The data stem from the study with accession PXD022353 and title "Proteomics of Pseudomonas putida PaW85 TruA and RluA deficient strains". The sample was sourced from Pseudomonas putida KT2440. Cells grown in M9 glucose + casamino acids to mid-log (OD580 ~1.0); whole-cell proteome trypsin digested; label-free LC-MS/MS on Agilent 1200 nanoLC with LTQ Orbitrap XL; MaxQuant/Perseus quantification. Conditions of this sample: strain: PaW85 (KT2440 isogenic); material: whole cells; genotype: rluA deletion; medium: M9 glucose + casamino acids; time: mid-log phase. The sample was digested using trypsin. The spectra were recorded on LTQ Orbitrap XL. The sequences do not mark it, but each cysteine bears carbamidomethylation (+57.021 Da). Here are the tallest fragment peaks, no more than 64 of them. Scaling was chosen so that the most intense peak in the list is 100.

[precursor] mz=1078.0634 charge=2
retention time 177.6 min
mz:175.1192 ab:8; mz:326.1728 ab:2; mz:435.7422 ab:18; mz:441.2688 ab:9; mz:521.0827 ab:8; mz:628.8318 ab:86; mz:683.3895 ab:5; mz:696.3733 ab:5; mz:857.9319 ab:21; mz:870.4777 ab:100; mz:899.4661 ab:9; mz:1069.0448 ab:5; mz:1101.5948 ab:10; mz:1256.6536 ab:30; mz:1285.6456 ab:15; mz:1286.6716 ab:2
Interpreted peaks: y7 at 870.4777, y11(2+) at 628.8318, y11 at 1256.6536, y15(2+) at 857.9319, b12 at 1285.6456, b8 at 899.4661, b4 at 441.2688, y1 at 175.1192, b6 at 683.3895, prec-H2O(2+) at 1069.0448
Proposed peptide: LVIDLETN(deam)GTLDPEEAIRR (0.90)
PTMs: deamidation on N8 | Molecular formula: C92H155N25O34 | Intensity explained: 87% | Protein's organism: Pseudomonas putida | Measured neutral mass: 2154.112 Da | Residues the ladder does not order: L1-D4, L5-E6, T7-N8, G9-D12, P13-R18